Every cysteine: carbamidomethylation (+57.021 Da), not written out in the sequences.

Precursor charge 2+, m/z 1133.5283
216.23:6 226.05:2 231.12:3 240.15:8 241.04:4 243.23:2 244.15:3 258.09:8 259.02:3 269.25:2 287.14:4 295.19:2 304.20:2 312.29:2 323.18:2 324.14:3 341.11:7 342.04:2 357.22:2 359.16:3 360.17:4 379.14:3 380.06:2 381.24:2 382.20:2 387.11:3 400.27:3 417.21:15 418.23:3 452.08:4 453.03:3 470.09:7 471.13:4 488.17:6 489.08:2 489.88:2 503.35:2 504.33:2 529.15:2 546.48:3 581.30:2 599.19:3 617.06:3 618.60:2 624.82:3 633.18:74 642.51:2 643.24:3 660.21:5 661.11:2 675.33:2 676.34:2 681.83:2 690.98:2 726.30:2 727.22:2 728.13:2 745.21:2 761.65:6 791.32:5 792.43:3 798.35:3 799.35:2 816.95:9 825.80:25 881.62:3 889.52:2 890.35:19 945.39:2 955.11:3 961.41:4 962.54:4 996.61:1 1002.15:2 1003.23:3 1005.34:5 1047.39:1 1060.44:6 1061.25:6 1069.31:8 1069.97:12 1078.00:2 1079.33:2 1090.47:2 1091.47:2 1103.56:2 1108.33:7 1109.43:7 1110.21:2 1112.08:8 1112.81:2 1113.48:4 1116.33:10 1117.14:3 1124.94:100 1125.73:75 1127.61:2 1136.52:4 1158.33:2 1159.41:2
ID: EQTEEQAADRFGIMNELER
P(correct): 99%
Formula: C93H148N28O36S; Monoisotopic mass: 2265.0332 Da; Cleavages seen: 12 of 18; Precursor neutral mass: 2265.042 Da
Fragment assignments: 240.15 b2-H2O | 258.09 b2 | 287.14 y2-NH3 | 304.20 y2 | 341.11 b3-H2O | 359.16 b3 | 400.27 y3-NH3 | 417.21 y3 | 418.23 y3 13C | 470.09 b4-H2O | 488.17 b4 | 489.08 b4 13C | 599.19 b5-H2O | 633.18 y10++ | 643.24 y5-NH3 | 660.21 y5 | 661.11 y5 13C | 745.21 b6 | 791.32 y6 | 798.35 b7-H2O | 825.80 y14++ | 890.35 y15++ | 961.41 y8 | 1069.31 y18++ | 1090.47 y9-H2O | 1124.94 p-H2O++

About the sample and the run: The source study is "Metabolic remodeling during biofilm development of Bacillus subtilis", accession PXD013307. organism=Bacillus subtilis subsp. subtilis NCIB 3610 = ATCC 6051 = DSM 10. Sample conditions: strain: NCIB 3610; material: pellicle biofilm cells; time: 28 h. Protease used: trypsin. Frag. method: HCD. The fragment scans are low resolution (about ±0.5 m/z).